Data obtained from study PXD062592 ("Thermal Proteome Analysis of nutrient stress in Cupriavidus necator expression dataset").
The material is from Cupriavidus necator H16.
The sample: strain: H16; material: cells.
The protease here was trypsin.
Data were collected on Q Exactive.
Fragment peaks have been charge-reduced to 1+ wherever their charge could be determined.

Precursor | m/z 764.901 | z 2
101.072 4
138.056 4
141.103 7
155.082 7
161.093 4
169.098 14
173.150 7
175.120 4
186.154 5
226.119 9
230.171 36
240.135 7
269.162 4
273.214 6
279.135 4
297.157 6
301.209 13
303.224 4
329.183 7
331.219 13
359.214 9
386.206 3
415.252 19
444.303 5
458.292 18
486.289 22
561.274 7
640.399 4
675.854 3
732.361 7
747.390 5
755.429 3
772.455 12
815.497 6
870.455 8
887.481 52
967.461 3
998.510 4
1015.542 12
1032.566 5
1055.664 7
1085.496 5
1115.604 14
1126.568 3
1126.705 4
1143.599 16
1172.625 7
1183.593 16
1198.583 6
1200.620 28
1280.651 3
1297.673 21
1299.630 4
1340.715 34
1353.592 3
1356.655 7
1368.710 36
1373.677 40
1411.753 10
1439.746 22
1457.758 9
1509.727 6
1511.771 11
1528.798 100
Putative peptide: (+229.16)-TIGRDDQQGPAAA
Chance of being right: 99%
Chemical formula: C60[13C]4H106N19[15N]O23 | Explained intensity: 66% | Backbone bonds with an ion: 10 of 12 | Precursor neutral mass: 1527.787 Da | Cleavage: one end was not made by the enzyme | Order not fixed by the main ion series: G3-D5
What each peak is:
101.07 immonium Q
161.09 y2
226.12 internal GPA
230.17 intact tag
240.14 internal PAA
297.16 internal GPAA
303.22 a1
329.18 y4
331.22 b1
386.21 y5
444.30 b2
640.40 b4-NH3
675.85 b11-H2O++
755.43 b5-NH3
772.46 b5
870.46 b6-NH3
887.48 b6
998.51 b7-NH3
1015.54 b7
1085.50 y11
1115.60 a8
1126.57 b8-NH3
1143.60 b8
1172.63 a9
1183.59 b9-NH3
1198.58 y12
1200.62 b9
1280.65 b10-NH3
1297.67 b10
1340.72 a11
1368.71 b11
1411.75 a12
1439.75 b12
1528.80 prec